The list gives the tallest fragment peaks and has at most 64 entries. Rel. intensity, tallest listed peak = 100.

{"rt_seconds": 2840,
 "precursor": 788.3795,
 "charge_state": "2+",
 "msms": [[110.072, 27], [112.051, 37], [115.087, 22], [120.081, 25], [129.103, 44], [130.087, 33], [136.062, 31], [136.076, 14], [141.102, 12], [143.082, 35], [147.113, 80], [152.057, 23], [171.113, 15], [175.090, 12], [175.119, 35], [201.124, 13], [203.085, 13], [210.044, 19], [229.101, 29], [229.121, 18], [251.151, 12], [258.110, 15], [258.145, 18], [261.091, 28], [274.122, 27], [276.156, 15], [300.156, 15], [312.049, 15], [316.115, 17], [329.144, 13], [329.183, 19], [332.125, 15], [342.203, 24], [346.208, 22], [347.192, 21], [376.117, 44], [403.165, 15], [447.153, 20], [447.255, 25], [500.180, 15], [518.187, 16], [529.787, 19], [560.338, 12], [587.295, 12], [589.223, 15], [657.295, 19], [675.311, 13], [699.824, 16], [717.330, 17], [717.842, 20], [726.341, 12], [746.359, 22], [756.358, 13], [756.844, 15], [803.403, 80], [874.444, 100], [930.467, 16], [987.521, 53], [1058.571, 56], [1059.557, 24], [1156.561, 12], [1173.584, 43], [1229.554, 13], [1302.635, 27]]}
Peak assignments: 147.113 y1 | 276.156 y2 | 347.192 y3 | 803.403 y7 | 874.444 y8 | 987.521 y9 | 1058.571 y10 | 529.787 y10++ | 1173.584 y11 | 587.295 y11++ | 1302.635 y12 | 717.330 y13++ | 143.082 b2 | 274.122 b3 | 403.165 b4 | 518.187 b5 | 589.223 b6 | 1229.554 b12 | 129.103 y1-H2O | 130.087 y1-NH3 | 258.145 y2-H2O | 329.183 y3-H2O | 1156.561 y11-NH3 | 500.180 b5-H2O | 115.087 a2 | 175.090 int AM-CO | 203.085 int AM | 261.091 int ME | 300.156 int DAL | 316.115 int EDA | 332.125 int AME | 376.117 int MED | 447.153 int AMED
First choice: AAMEDALAGQRDAEK
Confidence: very strong, 99%
Competing matches: n/a
Elemental formula: C63H106N20O25S | Precursor mass error: +5.4 ppm | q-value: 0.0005 | Taxon: Caenorhabditis elegans | Observed mass: 1574.744 Da | Residues the ladder does not order: G9-D12

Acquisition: Organisms in this study: Caenorhabditis elegans and Homo sapiens. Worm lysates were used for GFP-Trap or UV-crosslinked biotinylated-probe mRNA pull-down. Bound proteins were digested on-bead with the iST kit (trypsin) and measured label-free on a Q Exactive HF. Digest: trypsin. MS instrument: Q Exactive HF | fragmentation: HCD.